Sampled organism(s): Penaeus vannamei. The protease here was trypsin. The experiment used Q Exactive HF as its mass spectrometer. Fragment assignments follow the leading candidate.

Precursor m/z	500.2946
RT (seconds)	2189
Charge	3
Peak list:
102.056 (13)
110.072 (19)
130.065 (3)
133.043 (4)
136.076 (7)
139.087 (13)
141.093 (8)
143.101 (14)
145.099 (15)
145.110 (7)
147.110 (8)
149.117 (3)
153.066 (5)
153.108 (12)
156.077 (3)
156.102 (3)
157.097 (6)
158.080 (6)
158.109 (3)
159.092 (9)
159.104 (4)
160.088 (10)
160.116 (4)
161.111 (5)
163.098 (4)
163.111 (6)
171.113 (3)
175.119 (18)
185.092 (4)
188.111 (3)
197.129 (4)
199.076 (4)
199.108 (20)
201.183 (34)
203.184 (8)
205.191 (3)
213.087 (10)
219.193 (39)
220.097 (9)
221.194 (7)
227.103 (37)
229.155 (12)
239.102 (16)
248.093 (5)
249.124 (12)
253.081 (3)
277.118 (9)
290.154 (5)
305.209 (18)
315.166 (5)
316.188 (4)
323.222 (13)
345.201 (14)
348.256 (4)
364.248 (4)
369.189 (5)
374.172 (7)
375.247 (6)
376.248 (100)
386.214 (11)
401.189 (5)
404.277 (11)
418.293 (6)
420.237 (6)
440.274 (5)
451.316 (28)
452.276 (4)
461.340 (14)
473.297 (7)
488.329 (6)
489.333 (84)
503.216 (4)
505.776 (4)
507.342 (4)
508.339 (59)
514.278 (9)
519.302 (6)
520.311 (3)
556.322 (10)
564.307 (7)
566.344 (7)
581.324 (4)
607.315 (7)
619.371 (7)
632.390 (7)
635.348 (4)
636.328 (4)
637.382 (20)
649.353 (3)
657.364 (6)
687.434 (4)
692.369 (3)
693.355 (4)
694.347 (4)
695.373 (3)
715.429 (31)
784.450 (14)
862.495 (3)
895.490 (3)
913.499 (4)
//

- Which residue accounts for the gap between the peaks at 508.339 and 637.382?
  Observed difference: 129.043. Matching residue: glutamate (E). Residue mass: 129.043.

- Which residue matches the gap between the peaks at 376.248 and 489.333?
  With a residue mass of 113.084, leucine or isoleucine (L/I) matches the gap of 113.085.

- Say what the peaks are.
  imm(E) at 102.06 | a1 at 348.26 | PEF internal at 374.17 | b1 at 376.25 | y1 at 451.32 | a2 at 461.34 | b2 at 489.33 | PEFE internal at 503.22 | y6^2 at 505.78 | y2 at 508.34 | y3-H2O at 619.37 | y3 at 637.38 | a4 at 687.43 | b4 at 715.43 | y4 at 784.45 | b5 at 862.50 | y5-H2O at 895.49 | y5 at 913.50

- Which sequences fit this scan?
  1. [+304.2054]-AIPEFEGK[+304.2054] (confidence 99%)

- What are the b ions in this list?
  b1, b2, b4 and b5.

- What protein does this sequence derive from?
  Heat shock protein 83 (GRP94, A0A1R7T362), residues 581 to 588; the same sequence is also encoded elsewhere (other genes: 2).